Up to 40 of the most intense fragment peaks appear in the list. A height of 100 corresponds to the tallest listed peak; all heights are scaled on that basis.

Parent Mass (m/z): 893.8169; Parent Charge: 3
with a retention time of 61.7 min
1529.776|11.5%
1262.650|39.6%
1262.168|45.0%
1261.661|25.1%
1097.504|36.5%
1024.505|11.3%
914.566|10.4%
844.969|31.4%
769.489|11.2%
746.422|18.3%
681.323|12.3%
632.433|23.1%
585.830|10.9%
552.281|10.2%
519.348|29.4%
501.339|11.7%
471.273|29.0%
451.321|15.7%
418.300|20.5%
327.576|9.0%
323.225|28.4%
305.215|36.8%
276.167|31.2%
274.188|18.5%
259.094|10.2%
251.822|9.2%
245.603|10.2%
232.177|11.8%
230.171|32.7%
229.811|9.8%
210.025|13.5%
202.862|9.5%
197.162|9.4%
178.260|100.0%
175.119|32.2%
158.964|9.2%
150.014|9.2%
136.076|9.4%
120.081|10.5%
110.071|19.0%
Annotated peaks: {"y1": 175.119, "y2": 276.167, "y4": 552.281, "y5": 681.323, "y7^2": 585.830, "y14^2": 1024.505, "b1": 418.300, "b2": 519.348, "b3": 632.433, "b4": 769.489, "b6^2": 471.273, "b2-H2O": 501.339, "immonium H": 110.071, "immonium F": 120.081, "immonium Y": 136.076, "whole tag": 305.215}
Peptide call: (+304.21)-LTIHGDLYYEGK(+304.21)EFETR
Match confidence: 99%
Modifications: a TMTpro tag on the N-terminus and a TMTpro tag on K12
Formula: C110[13C]14H189N25[15N]4O36
Theoretical neutral mass: 2678.4201 Da
Share of listed intensity explained: 37%
Precursor neutral mass: 2678.429 Da
Stretches of unproven order: G5-D6, L7-E10, G11-K12, F14-E15

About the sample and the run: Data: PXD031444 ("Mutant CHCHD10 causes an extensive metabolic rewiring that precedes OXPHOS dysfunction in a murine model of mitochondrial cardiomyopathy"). The specimen is from Mus musculus. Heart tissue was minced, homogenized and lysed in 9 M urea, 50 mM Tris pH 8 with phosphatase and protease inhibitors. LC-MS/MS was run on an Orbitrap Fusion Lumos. Proteolytic enzyme: trypsin. Fragment spectra were generated by HCD and measured on Orbitrap Fusion Lumos.